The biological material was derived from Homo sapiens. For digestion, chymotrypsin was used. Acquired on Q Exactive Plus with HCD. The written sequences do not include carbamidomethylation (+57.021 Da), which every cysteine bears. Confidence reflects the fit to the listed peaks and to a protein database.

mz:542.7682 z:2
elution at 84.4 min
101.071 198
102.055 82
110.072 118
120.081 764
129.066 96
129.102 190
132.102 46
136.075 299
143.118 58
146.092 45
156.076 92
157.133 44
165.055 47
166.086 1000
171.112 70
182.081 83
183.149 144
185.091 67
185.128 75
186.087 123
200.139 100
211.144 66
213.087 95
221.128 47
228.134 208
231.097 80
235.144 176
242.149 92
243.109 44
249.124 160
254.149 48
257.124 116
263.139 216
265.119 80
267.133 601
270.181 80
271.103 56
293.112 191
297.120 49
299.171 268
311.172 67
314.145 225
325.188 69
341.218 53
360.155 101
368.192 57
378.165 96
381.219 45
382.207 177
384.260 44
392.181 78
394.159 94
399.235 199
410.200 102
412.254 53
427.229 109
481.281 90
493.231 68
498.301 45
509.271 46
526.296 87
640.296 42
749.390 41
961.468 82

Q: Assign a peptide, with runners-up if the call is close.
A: AGQGIVYETF [0.99]

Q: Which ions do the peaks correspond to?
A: a2 (101.071), Imm-E (102.055), Imm-F (120.081), b2 (129.066), Imm-Y (136.075), internal GI-CO (143.118), y1 (166.086), internal GI (171.112), internal GQ (186.087), internal ET-H2O (213.087), internal ET (231.097), internal VY-CO (235.144), internal GQG (243.109), y2-H2O (249.124), b3 (257.124), internal VY (263.139), internal YE-CO (265.119), y2 (267.133), internal GIV (270.181), internal YE (293.112), b4-NH3 (297.120), internal QGI (299.171), b4 (314.145), y3-H2O (378.165), internal VYE (392.181), internal YET (394.159), a5 (399.235), b5-NH3 (410.200), b5 (427.229), internal VYET (493.231), a6 (498.301), b6-NH3 (509.271), b6 (526.296), y5-H2O (640.296)

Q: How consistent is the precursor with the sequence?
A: With a calculated m/z of 542.7691, the error comes to -1.7 ppm.